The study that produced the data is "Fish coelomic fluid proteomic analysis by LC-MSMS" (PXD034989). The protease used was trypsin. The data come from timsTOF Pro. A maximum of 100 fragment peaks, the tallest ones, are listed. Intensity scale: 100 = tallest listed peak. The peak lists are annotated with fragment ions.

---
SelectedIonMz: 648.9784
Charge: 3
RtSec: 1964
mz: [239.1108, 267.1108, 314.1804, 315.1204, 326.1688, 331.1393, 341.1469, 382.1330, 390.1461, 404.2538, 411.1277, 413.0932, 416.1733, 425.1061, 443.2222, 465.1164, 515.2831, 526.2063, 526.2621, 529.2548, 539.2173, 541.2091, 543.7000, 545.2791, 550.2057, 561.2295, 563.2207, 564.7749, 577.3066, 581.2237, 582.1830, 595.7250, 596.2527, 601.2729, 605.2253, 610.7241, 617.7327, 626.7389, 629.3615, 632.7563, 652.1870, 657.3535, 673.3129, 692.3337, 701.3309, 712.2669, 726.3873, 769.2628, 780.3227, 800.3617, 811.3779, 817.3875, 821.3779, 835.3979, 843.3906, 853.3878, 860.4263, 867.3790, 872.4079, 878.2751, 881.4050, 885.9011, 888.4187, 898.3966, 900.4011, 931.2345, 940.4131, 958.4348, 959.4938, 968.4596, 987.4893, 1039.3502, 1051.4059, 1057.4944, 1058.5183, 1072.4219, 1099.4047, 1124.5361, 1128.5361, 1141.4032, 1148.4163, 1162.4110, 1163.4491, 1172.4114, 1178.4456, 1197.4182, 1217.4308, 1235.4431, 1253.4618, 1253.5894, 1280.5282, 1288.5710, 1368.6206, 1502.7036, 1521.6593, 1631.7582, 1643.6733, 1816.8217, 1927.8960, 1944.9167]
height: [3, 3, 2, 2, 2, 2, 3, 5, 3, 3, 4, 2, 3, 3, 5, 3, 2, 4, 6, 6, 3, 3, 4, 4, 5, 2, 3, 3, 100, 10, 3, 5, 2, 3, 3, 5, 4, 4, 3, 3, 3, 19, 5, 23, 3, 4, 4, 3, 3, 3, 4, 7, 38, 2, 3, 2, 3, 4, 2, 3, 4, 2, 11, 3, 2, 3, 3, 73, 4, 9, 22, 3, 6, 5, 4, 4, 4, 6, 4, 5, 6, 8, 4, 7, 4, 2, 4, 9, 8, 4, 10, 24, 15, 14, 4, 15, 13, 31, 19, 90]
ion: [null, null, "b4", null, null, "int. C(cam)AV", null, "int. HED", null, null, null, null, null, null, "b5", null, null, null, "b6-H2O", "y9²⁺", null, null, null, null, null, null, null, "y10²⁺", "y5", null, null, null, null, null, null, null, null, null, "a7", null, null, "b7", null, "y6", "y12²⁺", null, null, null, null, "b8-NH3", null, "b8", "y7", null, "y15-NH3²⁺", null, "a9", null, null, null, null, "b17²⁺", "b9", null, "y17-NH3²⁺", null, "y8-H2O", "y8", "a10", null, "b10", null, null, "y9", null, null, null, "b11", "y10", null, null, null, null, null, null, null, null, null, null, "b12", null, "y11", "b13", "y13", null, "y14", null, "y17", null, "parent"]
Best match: KGGAETLC(cam)AVHEDPSFAR (0.99)
Modified residues: carbamidomethylation on C8 | Chemical formula: C82H129N25O28S | Theoretical neutral mass: 1943.9160 Da | Explained intensity: 66% | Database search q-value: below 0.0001 | Protein: Cystatin C (Amyloid angiopathy and cerebral hemorrhage) (cst3, A0A6P6L6R0) | Residues: 87-104 | Neutral mass: 1943.913 Da | Residues the ladder does not order: G2-A4, P14-A17